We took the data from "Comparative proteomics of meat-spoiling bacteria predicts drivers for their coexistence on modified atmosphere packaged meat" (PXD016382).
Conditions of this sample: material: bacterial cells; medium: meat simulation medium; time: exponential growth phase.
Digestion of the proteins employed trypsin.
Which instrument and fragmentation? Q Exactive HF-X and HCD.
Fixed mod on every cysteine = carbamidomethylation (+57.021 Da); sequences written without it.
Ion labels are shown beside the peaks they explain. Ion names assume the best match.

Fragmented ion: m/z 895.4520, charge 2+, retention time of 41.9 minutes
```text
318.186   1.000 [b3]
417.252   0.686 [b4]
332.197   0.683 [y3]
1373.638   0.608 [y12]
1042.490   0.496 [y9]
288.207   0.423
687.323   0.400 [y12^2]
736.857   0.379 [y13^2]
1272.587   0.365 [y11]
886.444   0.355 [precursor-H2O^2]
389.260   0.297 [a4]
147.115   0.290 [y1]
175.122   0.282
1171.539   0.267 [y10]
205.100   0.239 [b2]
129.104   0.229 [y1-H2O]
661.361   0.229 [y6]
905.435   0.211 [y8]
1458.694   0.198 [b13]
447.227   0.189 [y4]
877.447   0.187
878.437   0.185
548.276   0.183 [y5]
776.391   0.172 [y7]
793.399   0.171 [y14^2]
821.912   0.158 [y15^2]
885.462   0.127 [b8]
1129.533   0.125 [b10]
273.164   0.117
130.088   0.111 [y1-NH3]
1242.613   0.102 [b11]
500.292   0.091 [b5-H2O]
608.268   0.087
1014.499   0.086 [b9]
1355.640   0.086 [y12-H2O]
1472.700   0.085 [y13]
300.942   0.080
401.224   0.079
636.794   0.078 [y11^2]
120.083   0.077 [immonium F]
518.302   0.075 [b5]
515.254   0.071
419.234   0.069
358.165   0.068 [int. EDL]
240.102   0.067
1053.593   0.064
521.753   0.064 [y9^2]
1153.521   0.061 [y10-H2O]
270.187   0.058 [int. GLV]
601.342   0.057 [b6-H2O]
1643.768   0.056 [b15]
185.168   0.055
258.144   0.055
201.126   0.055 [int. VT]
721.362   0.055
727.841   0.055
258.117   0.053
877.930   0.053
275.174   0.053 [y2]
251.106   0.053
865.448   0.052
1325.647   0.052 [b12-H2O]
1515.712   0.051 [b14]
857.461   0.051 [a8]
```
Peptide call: FGLVTTEHEDLTDGQK
Match confidence: highly likely
Also possible: -
Modifications: none | Calculated monoisotopic mass: 1788.8530 Da | Precursor mass error: +20.3 ppm | Bond coverage: 15 of 15 | Neutral mass: 1788.889 Da | Residues whose order the peaks leave open: none